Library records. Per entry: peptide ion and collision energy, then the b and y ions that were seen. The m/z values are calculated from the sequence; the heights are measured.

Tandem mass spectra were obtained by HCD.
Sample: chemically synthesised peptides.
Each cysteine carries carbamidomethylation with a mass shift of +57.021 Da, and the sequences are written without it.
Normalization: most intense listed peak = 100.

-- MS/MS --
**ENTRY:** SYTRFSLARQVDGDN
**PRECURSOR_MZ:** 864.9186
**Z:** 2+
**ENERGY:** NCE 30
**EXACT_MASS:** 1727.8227
Peak m/z	intensity	annotation
133.061	3	y1
248.088	2	y2
251.103	4	b2
508.251	5	b4
541.791	3	b9 2+
655.354	3	b11 2+
712.868	100	b12 2+
798.892	77	b14 2+
855.436	3	b7
1221.586	5	y11

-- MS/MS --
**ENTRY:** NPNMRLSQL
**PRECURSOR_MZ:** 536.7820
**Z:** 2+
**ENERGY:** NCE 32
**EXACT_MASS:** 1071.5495
Peak m/z	intensity	annotation
132.102	100	y1
212.103	44	b2
471.235	27	b8 2+
479.761	73	y8 2+
747.418	89	y6
861.461	95	y7

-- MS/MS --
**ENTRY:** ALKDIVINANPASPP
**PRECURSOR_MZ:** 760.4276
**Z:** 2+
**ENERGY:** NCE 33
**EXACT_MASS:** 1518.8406
Peak m/z	intensity	annotation
116.071	12	y1
213.123	100	y2
300.155	9	y3
428.250	2	b4
468.245	3	y5
541.334	3	b5
640.403	4	b6
753.487	6	b7
938.567	4	b9
1052.610	8	b10
1307.732	5	b13

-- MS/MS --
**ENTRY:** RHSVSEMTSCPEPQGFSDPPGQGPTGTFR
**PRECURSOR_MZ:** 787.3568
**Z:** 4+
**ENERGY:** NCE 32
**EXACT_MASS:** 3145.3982
Peak m/z	intensity	annotation
175.119	15	y1
294.167	4	b2
322.187	4	y2
339.682	11	y6 2+
348.675	8	b6 2+
368.193	3	y7 2+
381.199	6	b3
414.195	7	b7 2+
464.719	9	b8 2+
480.257	19	y4
480.268	19	b4
508.235	4	b9 2+
509.259	17	y10 2+
557.786	100	y11 2+
567.300	3	b5
581.304	12	y5
588.250	6	b10 2+
678.357	30	y6
696.342	18	b6
701.298	14	b12 2+
735.378	48	y7
813.854	5	b14 2+
827.383	17	b7
842.364	10	b15 2+
863.437	9	y8
873.416	7	y17 2+
920.458	24	y9
928.431	9	b8
986.463	4	y19 2+
997.440	13	y28 3+
1015.463	14	b9
1016.928	10	b18 2+
1017.511	37	y10
1066.479	6	y20 2+
1114.564	29	y11
1175.493	18	b10
1229.591	3	y12
1401.589	24	b12

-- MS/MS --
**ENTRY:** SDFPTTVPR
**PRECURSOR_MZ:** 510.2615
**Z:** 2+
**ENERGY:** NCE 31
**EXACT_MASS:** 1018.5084
Peak m/z	intensity	annotation
175.119	9	y1
203.066	19	b2
272.172	13	y2
287.171	2	y5 2+
335.698	88	y6 2+
350.135	8	b3
371.240	6	y3
409.232	25	y7 2+
472.288	17	y4
573.336	32	y5
670.388	100	y6
817.457	7	y7

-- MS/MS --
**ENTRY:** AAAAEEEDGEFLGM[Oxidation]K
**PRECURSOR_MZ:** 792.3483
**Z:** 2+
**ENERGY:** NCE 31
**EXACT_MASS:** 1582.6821
Peak m/z	intensity	annotation
143.081	62	b2
147.113	17	y1
214.119	100	b3
285.156	30	b4
294.148	6	y2
351.170	59	y3
414.198	14	b5
464.254	24	y4
543.241	6	b6
611.322	27	y5
740.365	13	y6
797.386	28	y7
912.413	28	y8
1041.456	32	y9
1170.498	40	y10
1299.541	27	y11
1370.578	13	y12

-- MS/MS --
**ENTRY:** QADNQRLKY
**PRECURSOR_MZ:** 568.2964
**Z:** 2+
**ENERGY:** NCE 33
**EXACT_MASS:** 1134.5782
Peak m/z	intensity	annotation
182.081	15	y1
200.103	14	b2
310.176	25	y2
315.130	5	b3
411.235	14	y6 2+
413.712	3	b7 2+
423.260	4	y3
429.173	4	b4
468.749	100	y7 2+
477.759	30	b8 2+
504.267	9	y8 2+
579.361	19	y4
707.420	16	y5
713.333	8	b6
821.463	36	y6
826.417	22	b7
936.490	74	y7
954.512	4	b8
1007.527	28	y8

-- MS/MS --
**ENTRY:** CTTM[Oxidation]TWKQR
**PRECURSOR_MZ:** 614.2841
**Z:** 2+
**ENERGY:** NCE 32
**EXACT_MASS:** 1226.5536
Peak m/z	intensity	annotation
175.119	100	y1
262.086	32	b2
303.178	56	y2
363.133	22	b3
431.272	43	y3
483.745	23	y7 2+
534.269	17	y8 2+
617.352	40	y4
718.399	64	y5
865.435	21	y6
966.483	39	y7